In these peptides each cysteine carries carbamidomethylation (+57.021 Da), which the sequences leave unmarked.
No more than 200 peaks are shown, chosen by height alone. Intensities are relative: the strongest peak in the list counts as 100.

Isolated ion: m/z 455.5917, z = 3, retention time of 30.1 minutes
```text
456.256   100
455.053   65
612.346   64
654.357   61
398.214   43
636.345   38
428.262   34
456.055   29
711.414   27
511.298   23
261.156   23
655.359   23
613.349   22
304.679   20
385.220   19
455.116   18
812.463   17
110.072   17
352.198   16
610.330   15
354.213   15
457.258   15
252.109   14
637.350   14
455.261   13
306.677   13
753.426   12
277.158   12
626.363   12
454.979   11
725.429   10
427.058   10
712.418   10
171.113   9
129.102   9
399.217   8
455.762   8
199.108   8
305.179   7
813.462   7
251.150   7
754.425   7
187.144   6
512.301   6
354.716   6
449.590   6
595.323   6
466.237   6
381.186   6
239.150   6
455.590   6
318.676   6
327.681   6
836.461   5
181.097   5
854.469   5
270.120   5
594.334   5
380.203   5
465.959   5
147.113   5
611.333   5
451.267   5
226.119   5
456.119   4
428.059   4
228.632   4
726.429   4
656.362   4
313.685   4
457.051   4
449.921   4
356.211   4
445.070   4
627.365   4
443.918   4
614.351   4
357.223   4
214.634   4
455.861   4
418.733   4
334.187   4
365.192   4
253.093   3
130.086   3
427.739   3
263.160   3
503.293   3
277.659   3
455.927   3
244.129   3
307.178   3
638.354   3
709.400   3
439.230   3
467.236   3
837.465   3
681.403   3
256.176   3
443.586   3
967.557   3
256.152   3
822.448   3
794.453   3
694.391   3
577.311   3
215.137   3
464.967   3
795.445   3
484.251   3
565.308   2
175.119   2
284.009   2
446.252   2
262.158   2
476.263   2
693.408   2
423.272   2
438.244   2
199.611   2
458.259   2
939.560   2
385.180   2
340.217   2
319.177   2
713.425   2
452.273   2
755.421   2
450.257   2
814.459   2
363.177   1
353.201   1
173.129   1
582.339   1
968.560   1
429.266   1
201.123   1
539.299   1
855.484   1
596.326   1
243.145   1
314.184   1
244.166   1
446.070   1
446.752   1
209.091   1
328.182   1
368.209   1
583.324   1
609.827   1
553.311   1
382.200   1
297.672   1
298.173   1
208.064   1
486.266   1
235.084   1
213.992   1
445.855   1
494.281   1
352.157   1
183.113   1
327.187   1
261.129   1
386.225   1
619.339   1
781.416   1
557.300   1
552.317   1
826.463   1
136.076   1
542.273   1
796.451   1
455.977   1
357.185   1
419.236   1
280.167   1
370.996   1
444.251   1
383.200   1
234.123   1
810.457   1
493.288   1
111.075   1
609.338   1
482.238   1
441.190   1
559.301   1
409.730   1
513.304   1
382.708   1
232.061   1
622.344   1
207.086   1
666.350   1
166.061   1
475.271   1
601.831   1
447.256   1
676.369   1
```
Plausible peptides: {"VREAPTVTLHNK": "confident"}
PTMs: none; Share of listed intensity explained: 60%; Bonds covered: 10 of 11; Neutral mass: 1363.753 Da; Stretches of unproven order: V1-R2
What each peak is:
- 612.346: y5
- 654.357: b6
- 398.214: y3
- 636.345: b6-H2O
- 711.414: y6
- 511.298: y4
- 261.156: y2
- 655.359: b6 13C
- 613.349: y5 13C
- 385.220: b3
- 812.463: y7
- 110.072: immonium H
- 352.198: int. TLH
- 252.109: int. HN
- 637.350: b6-H2O 13C
- 306.677: y5 2+
- 753.426: b7
- 277.158: b5 2+
- 626.363: a6
- 725.429: a7
- 712.418: y6 13C
- 171.113: int. PT-CO
- 129.102: y1-H2O
- 399.217: y3 13C
- 199.108: int. PT
- 813.462: y7 13C
- 251.150: int. LH
- 754.425: b7 13C
- 187.144: int. TL-CO
- 512.301: y4 13C
- 449.590: prec-H2O 3+
- 595.323: y5-NH3
- 466.237: int. TLHN
- 381.186: y3-NH3
- 239.150: b2-NH3
- 455.590: prec 3+
- 318.676: b6-H2O 2+
- 327.681: b6 2+
- 836.461: b8-H2O
- 181.097: int. PT-H2O
- 854.469: b8
- 594.334: y5-H2O
- 380.203: y3-H2O
- 147.113: y1
- 451.267: int. VTLH
- 228.632: b4 2+
- 726.429: a7 13C
- 656.362: b6 13C2
- 449.921: prec-H2O 3+ 13C
- 356.211: y6 2+
- 627.365: a6 13C
- 614.351: y5 13C2
- 357.223: a3
- 418.733: b8-H2O 2+
- 334.187: int. TLH-H2O
- 365.192: int. LHN
- 130.086: y1-NH3
- 427.739: b8 2+
- 277.659: b5 2+ 13C
- 455.927: prec 3+ 13C
- 244.129: y2-NH3
- 307.178: y5 2+ 13C
- 638.354: b6-H2O 13C2
- 439.230: b4-NH3
- 837.465: b8-H2O 13C
- 256.176: b2
- 967.557: b9
- 256.152: y4 2+
- 794.453: y7-H2O
- 694.391: y6-NH3
- 215.137: int. TL
- 446.252: y8-H2O 2+
- 262.158: y2 13C
- 693.408: y6-H2O
- 438.244: b4-H2O
- 939.560: a9
- 319.177: b6-H2O 2+ 13C
- 713.425: y6 13C2
- 452.273: int. VTLH 13C
- 450.257: prec-H2O 3+ 13C2
- 814.459: y7 13C2
- 353.201: int. TLH 13C
- 173.129: int. TV-CO
- 968.560: b9 13C
- 201.123: int. TV
- 596.326: y5-NH3 13C
- 243.145: y2-H2O
- 446.752: y8-H2O 2+ 13C
- 328.182: b6 2+ 13C
- 368.209: b7-H2O 2+
- 609.827: b11 2+
- 553.311: b5
- 297.672: y5-H2O 2+
- 183.113: int. TV-H2O
- 386.225: b3 13C
- 357.185: int. REA
- 419.236: b8-H2O 2+ 13C
- 493.288: y4-H2O
- 111.075: immonium H 13C
- 513.304: y4 13C2
- 447.256: y8-H2O 2+ 13C2

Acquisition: Organism of origin: Homo sapiens. The proteins had been digested by trypsin. Fragmentation was done with HCD.